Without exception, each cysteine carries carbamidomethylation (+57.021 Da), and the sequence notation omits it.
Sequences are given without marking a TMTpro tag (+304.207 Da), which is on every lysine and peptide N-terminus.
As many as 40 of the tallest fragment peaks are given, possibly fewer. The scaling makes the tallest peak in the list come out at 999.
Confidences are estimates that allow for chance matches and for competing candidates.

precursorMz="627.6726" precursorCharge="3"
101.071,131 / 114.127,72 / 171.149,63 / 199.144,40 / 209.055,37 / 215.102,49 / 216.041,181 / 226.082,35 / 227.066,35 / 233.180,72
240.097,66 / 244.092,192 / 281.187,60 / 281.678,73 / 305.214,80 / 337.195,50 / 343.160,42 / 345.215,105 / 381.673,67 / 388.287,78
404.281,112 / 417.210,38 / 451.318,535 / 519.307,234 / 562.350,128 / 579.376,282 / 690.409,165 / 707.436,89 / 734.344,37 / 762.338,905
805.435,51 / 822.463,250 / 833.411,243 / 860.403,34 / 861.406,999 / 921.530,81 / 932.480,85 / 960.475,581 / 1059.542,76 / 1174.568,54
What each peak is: 451.318 (y1 +K); 579.376 (y2 +Q); 707.436 (y3 +Q); 822.463 (y4 +D); 921.530 (y5 +V); 404.281 (b1 +V); 519.307 (b2 +D); 762.338 (b3 +Y(+79.97)); 861.406 (b4 +V); 960.475 (b5 +V); 1059.542 (b6 +V); 1174.568 (b7 +D); 562.350 (y2-NH3); 281.678 (y2-NH3²⁺); 690.409 (y3-NH3); 805.435 (y4-NH3); 734.344 (a3); 833.411 (a4); 932.480 (a5); 171.149 (int(VV-CO)); 199.144 (int(VV)); 215.102 (int(VD)); 244.092 (int(DQ)); 343.160 (int(VDQ)); 101.071 (imm(Q)); 216.041 (imm(Y(ph))); 305.214 (cleaved tag)
Candidate sequences:
* VDY(+79.97)VVVDQQK, probability 99%
Molecular formula: C69[13C]14H136N15[15N]4O27P; Monoisotopic mass: 1879.9942 Da; Cleavages seen: 9 of 9; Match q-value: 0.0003; Protein: GRB2-associated-binding protein 1 (GAB1, Q13480); Organism: Homo sapiens; Residues the ladder does not order: none

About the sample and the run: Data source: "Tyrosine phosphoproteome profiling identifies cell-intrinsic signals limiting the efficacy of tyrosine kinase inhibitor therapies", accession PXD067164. The sample was sourced from Homo sapiens. Conditions of this sample: material: cultured cancer cells; medium: RPMI-1640 with 10% FBS; extract: phosphotyrosine peptide immunoprecipitation then Fe-NTA enrichment. The proteins had been digested by trypsin. Spectra from Orbitrap Exploris 480, fragmentation method HCD.